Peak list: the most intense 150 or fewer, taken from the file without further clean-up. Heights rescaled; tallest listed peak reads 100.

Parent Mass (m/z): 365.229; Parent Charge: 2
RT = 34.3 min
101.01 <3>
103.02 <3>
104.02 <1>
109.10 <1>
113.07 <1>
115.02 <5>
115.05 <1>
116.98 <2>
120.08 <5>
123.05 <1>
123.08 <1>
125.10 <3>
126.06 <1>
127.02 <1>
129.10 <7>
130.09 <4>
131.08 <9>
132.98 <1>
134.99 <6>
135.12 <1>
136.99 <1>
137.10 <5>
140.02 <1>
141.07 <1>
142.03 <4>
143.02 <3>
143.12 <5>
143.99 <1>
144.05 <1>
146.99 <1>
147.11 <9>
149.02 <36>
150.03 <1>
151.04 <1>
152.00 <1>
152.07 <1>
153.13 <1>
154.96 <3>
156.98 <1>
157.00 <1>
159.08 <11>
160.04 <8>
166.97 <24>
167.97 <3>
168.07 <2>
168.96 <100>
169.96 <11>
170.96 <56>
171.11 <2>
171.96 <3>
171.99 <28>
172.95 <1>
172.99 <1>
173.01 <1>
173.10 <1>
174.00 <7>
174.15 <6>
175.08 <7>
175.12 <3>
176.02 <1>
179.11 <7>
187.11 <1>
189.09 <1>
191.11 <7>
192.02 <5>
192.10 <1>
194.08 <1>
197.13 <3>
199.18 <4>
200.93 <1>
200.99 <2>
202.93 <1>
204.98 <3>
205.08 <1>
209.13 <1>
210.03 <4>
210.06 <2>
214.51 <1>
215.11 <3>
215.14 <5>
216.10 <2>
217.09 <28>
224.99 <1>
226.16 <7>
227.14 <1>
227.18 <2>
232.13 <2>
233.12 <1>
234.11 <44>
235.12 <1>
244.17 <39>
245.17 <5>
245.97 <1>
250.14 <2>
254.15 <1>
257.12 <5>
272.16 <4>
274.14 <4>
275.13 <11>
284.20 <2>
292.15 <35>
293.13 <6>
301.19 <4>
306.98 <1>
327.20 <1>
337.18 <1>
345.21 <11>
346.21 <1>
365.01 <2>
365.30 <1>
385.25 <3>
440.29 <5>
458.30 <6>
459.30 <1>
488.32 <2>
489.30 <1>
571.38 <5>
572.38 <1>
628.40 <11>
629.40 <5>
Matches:
- TGLITPK | secure
Elemental formula: C33H60N8O10 | Bond coverage: 6 of 6 | Source protein: DNA mismatch repair protein Msh6 (Msh6, P54276) | Location: 921-927 | Neutral mass: 728.443 Da
Marked peaks:
147.11	y1
244.17	y2
345.21	y3
458.30	y4
571.38	y5
628.40	y6
159.08	b2
272.16	b3
385.25	b4
129.10	y1-H2O
130.09	y1-NH3
226.16	y2-H2O
227.14	y2-NH3
327.20	y3-H2O
440.29	y4-H2O
141.07	b2-H2O
254.15	b3-H2O
131.08	a2
245.17	y2 iso1
346.21	y3 iso1
459.30	y4 iso1
572.38	y5 iso1
629.40	y6 iso1

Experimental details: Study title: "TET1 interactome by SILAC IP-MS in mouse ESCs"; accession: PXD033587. Source organism: Mus musculus. Digestion: trypsin. Mass spectrometer: LTQ Orbitrap Velos. Fragmentation method: HCD.